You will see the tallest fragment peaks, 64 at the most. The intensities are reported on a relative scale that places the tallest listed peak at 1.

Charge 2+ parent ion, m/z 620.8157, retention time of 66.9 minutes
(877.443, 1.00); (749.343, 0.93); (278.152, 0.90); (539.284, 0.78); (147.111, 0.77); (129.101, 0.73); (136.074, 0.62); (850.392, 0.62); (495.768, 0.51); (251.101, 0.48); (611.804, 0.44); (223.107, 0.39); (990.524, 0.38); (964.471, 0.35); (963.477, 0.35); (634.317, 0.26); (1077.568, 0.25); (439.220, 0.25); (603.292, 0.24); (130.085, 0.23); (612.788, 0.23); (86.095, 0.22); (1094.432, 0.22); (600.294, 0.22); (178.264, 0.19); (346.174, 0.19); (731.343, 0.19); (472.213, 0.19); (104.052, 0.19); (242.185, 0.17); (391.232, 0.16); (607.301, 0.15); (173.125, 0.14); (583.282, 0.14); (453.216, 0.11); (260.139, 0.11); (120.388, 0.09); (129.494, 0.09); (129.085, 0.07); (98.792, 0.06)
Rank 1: YSLKDNEIMK (99%)
Backbone bonds with an ion: 8 of 9; Order not shown by the fragments: N6-E7
Peak identities: y1 = 147.111, y2 = 278.152, y3 = 391.232, y5 = 634.317, y6 = 749.343, y7 = 877.443, y7(2+) = 439.220, y8 = 990.524, y8(2+) = 495.768, y9 = 1077.568, y9(2+) = 539.284, b2 = 251.101, b5 = 607.301, b7 = 850.392, b8 = 963.477, y1-H2O = 129.101, y1-NH3 = 130.085, y2-H2O = 260.139, y6-H2O = 731.343, b3-H2O = 346.174, a2 = 223.107, parent-H2O(2+) = 611.804, int. LK = 242.185, imm L/I = 86.095, imm M = 104.052, imm Y = 136.074

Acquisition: Recorded for this sample: organism: Saccharomyces cerevisiae. The proteins underwent trypsin digestion. Fragmentation | HCD.